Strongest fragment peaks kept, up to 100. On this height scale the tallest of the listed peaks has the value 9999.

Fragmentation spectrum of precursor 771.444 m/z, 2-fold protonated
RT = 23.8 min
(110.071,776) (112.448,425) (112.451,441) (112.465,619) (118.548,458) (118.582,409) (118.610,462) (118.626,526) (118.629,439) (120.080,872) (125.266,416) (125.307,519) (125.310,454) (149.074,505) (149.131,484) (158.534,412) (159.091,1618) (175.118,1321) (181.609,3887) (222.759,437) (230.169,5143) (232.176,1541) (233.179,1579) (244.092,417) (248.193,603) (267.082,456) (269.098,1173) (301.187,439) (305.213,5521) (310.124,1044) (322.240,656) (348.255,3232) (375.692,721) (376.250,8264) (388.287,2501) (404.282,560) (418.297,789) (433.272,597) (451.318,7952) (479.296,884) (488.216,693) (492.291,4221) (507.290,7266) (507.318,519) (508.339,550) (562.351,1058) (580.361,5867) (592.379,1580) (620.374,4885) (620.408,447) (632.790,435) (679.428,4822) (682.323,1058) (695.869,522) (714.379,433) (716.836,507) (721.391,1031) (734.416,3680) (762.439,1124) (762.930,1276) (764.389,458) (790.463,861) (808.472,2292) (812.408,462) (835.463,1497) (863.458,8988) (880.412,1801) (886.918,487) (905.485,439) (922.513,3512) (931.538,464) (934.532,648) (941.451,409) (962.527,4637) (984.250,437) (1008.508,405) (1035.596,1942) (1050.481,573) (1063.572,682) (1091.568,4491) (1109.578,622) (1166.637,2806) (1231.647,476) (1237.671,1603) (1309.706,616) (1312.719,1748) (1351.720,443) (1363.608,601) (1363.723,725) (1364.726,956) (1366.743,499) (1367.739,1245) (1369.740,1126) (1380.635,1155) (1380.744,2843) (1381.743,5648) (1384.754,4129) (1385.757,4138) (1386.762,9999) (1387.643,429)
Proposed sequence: [+304.2071]-AMLNEVEK[+304.2071]
Chance of being right: 0.99
Chemical formula: C55[13C]14H118N12[15N]4O20S; Bond coverage: 7 of 7; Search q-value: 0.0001; Source protein: Microtubule-actin cross-linking factor 1, isoforms 1/2/3/4/5 (MACF1, Q9UPN3); Protein positions: 4952-4959; Organism: Homo sapiens
Explained peaks:
451.318 → y1
580.361 → y2
679.428 → y3
808.472 → y4
922.513 → y5
1035.596 → y6
1166.637 → y7
376.250 → b1
507.290 → b2
620.374 → b3
734.416 → b4
863.458 → b5
962.527 → b6
1091.568 → b7
562.351 → y2-H2O
790.463 → y4-H2O
905.485 → y5-NH3
348.255 → a1
479.296 → a2
592.379 → a3
835.463 → a5
934.532 → a6
1063.572 → a7
762.439 → precursor-H2O++
762.930 → precursor-NH3++
244.092 → int. NE
488.216 → int. MLNE
305.213 → whole tag

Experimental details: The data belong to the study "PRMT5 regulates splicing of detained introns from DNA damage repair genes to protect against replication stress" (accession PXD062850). Source species: Homo sapiens. Digestion enzyme: trypsin. Setup: Orbitrap Eclipse, HCD.